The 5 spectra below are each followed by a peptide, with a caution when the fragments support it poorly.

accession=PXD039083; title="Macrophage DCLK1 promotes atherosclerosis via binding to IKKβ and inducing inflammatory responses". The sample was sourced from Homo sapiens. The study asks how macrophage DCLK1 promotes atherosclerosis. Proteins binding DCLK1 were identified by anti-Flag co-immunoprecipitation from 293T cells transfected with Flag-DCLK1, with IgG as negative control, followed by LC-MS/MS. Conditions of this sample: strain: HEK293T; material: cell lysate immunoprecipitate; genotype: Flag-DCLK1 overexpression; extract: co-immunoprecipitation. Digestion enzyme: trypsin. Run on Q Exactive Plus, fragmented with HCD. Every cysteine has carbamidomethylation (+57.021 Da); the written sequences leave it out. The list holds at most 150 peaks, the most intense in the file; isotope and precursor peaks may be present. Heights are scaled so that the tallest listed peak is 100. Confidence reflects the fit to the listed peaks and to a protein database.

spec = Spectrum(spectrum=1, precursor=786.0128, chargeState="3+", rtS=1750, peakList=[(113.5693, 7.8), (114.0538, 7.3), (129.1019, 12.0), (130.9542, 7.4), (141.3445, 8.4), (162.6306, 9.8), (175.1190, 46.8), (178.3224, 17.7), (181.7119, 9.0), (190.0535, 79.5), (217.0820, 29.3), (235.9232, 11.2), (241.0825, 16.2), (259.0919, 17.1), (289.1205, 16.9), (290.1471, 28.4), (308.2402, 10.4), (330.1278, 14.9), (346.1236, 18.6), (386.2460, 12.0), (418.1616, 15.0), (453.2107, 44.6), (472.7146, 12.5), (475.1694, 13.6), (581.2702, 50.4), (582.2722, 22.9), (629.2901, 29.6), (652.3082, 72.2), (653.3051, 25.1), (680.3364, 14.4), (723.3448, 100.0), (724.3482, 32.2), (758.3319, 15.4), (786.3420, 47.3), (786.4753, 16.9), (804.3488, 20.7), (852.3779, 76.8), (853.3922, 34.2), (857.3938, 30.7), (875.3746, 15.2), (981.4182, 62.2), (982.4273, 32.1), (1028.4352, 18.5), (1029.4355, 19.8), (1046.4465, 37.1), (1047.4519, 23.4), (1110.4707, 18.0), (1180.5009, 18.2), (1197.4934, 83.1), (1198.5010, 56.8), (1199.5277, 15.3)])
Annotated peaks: 175.1190 is y1 +R; 290.1471 is y2 +D; 453.2107 is y3 +Y; 581.2702 is y4 +Q; 652.3082 is y5 +A; 723.3448 is y6 +A; 852.3779 is y7 +E; 981.4182 is y8 +E; 1110.4707 is y9 +E; 1197.4934 is y10 +S; 190.0535 is b1 +[Acetyl]-M[Oxidation]; 289.1205 is b2 +V; 418.1616 is b3 +E; 804.3488 is b6 +KEE; 875.3746 is b7 +A; 1046.4465 is b10 +GGG; 1028.4352 is b10-H2O; 1029.4355 is b10-NH3; 217.0820 is internal-SE; 241.0825 is internal-EE-H2O; 259.0919 is internal-EE; 330.1278 is internal-EEA; 346.1236 is internal-SEE; 475.1694 is internal-SEEE; 582.2722 is y4 M+1; 724.3482 is y6 M+1; 982.4273 is y8 M+1; 1047.4519 is b10 M+1; 1198.5010 is y10 M+1
Peptide: [Acetyl]-M[Oxidation]VEKEEAGGGISEEEAAQYDR
Conf.: 99%
Next best: none close
Mods: acetylation on the N-terminus and oxidation on M1

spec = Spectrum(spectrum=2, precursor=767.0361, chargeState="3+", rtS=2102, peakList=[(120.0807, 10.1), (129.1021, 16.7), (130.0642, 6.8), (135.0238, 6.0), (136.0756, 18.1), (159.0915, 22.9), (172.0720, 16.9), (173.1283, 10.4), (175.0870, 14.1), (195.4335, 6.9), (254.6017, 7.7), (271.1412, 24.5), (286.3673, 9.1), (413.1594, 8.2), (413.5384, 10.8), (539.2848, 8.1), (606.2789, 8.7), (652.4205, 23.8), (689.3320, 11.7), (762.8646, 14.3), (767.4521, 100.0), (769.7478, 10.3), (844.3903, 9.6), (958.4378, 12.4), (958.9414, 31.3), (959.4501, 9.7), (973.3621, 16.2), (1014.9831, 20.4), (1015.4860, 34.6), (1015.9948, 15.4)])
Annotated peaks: 689.3320 is y6; 958.4378 is y17(2+); 1014.9831 is y18(2+) +I; 172.0720 is b2 +NG; 271.1412 is b3 +V; 136.0756 is imm(Y); 1015.4860 is y18(2+) M+1; 1015.9948 is y18(2+) M+2
Peptide: NGVITQYSVAYEAVDGEDRGR
Conf.: 60%
Next best: none close

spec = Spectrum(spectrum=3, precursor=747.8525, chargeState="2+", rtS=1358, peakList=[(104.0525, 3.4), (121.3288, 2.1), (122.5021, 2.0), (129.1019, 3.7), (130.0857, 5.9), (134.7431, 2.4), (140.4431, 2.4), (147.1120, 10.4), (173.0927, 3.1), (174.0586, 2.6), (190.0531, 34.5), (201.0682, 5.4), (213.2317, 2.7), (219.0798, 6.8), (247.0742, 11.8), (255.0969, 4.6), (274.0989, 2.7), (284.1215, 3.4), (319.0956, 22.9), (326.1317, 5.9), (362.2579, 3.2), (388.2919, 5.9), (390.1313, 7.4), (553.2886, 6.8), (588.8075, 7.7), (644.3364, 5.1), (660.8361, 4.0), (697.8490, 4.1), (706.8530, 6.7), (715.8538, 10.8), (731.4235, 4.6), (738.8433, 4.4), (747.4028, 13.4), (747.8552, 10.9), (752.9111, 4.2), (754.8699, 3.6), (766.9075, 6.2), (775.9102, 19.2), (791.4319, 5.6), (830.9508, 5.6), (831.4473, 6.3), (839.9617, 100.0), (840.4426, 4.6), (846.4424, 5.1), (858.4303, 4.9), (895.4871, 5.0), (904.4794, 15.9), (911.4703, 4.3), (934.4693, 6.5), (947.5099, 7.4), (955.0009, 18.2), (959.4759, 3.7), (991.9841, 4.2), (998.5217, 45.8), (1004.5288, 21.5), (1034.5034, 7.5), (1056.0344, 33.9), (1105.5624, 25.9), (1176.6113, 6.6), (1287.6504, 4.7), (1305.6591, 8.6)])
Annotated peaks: 147.1120 is y1 +K; 388.2919 is y3 +KL; 731.4235 is y6 +EVD; 846.4424 is y7 +D; 947.5099 is y8 +T; 1004.5288 is y9 +G; 1105.5624 is y10 +T; 553.2886 is y10(2+); 1176.6113 is y11 +A; 588.8075 is y11(2+); 1305.6591 is y12 +E; 190.0531 is b1 +[Acetyl]-M[Oxidation]; 319.0956 is b2 +E; 390.1313 is b3 +A; 129.1019 is y1-H2O; 130.0857 is y1-NH3; 1287.6504 is y12-H2O; 644.3364 is y12-H2O(2+); 255.0969 is b2-CH4SO; 326.1317 is b3-CH4SO; 715.8538 is p-CH4SO(2+); 738.8433 is p-H2O(2+); 747.8552 is p(2+); 104.0525 is imm(M)
Peptide: [Acetyl]-M[Oxidation]EATGTDEVDKLK
Conf.: 99%
Next best: none close
Mods: acetylation on the N-terminus and oxidation on M1

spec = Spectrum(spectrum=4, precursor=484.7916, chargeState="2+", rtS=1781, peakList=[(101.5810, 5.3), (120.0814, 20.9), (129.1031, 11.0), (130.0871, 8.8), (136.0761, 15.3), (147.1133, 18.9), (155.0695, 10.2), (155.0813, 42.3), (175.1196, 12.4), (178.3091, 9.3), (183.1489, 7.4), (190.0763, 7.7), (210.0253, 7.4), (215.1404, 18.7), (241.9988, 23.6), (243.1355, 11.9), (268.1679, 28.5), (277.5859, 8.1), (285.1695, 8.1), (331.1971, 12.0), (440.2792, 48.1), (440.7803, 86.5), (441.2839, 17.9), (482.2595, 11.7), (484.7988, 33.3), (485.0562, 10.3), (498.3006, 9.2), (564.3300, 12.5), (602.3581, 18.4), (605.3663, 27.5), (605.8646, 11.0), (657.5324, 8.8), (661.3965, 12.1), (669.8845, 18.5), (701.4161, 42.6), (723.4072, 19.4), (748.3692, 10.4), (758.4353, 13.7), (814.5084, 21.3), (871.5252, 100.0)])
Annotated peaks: 147.1133 is y1 +K; 701.4161 is y6; 814.5084 is y7 +I; 155.0813 is b2 +GP; 268.1679 is b3 +I; 723.4072 is b7; 129.1031 is y1-H2O; 130.0871 is y1-NH3
Peptide: GPILLDNVK
Conf.: 95%
Next best: none close
Mods: none

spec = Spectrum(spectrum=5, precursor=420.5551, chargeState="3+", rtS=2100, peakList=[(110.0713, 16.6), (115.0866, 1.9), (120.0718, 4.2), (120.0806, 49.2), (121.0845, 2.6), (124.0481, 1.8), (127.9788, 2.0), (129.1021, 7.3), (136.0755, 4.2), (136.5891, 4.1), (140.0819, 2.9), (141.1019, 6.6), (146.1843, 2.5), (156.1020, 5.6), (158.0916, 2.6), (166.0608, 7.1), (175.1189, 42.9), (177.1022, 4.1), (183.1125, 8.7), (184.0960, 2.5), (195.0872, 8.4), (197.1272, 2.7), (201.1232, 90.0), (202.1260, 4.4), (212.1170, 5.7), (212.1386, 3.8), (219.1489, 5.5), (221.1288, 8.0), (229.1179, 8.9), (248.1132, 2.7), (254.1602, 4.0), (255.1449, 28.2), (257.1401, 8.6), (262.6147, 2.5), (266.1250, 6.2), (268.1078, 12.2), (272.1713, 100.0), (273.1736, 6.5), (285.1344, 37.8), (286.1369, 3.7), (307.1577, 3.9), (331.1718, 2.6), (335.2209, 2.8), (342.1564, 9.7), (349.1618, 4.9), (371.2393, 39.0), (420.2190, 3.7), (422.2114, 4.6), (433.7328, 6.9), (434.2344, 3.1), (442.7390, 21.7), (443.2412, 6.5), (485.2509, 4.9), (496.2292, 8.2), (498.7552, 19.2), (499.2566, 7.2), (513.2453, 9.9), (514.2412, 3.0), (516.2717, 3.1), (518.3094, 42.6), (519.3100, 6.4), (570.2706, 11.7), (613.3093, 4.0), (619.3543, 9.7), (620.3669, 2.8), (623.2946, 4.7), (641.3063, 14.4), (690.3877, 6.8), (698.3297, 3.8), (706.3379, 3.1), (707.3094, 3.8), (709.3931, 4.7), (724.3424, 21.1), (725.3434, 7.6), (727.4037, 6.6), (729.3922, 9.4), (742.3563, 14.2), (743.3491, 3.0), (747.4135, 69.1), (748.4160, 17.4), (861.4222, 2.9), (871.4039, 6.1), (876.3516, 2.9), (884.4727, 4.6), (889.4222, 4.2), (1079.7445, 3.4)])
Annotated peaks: 175.1189 is y1 +R; 272.1713 is y2 +P; 136.5891 is y2(2+); 371.2393 is y3 +V; 518.3094 is y4 +F; 619.3543 is y5 +T; 690.3877 is y6 +A; 747.4135 is y7 +G; 884.4727 is y8 +H; 442.7390 is y8(2+); 516.2717 is y9(2+) +F; 229.1179 is b2 +DL; 513.2453 is b4 +FH; 570.2706 is b5 +G; 641.3063 is b6 +A; 742.3563 is b7 +T; 889.4222 is b8 +F; 158.0916 is y1-NH3; 254.1602 is y2-H2O; 255.1449 is y2-NH3; 433.7328 is y8-H2O(2+); 623.2946 is b6-H2O; 724.3424 is b7-H2O; 871.4039 is b8-H2O; 201.1232 is a2; 485.2509 is a4; 613.3093 is a6; 861.4222 is a8; 195.0872 is internal-HG; 197.1272 is internal-VP; 257.1401 is internal-FH-CO; 266.1250 is internal-HGA; 285.1344 is internal-FH; 342.1564 is internal-FHG; 110.0713 is imm(H); 120.0806 is imm(F); 121.0845 is imm(F) M+1; 202.1260 is a2 M+1; 273.1736 is y2 M+1; 286.1369 is internal-FH M+1; 434.2344 is y8-H2O(2+) M+1; 443.2412 is y8(2+) M+1; 519.3100 is y4 M+1; 725.3434 is b7-H2O M+1; 748.4160 is y7 M+1
Peptide: DLFHGATFVPR
Conf.: 99%
Next best: none close
Mods: none